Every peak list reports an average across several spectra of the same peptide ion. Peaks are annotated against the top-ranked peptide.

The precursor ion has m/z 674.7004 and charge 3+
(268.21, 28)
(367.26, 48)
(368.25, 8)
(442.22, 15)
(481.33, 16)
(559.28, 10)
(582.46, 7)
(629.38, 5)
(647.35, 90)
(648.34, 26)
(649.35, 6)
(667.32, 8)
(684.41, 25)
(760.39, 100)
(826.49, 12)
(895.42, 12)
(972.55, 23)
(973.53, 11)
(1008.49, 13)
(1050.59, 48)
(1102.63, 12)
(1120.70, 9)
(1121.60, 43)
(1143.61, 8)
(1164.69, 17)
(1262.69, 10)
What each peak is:
- 268.21: b3
- 367.26: b4
- 368.25: b4 13C
- 559.28: y5-NH3 or b6-H2O
- 582.46: b11++
- 629.38: y6-H2O
- 647.35: y6
- 648.34: y6 13C
- 760.39: y7
- 972.55: y9
- 973.53: y9 13C
- 1050.59: b10
- 1262.69: b12
Ranked matches: {"PAVVIPTNEELVIAQDASR": "90%"}
Modifications: none
Molecular formula: C88H148N24O30
Monoisotopic mass: 2021.0793 Da
Explained intensity: 68%
Organism: Escherichia coli
Order not shown by the fragments: P1-V3, I5-E10, A14-R19

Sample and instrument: The origin of the sample is Escherichia coli. For these spectra the fragmentation method was HCD. Low-resolution MS/MS; allow 0.5 m/z on fragment masses.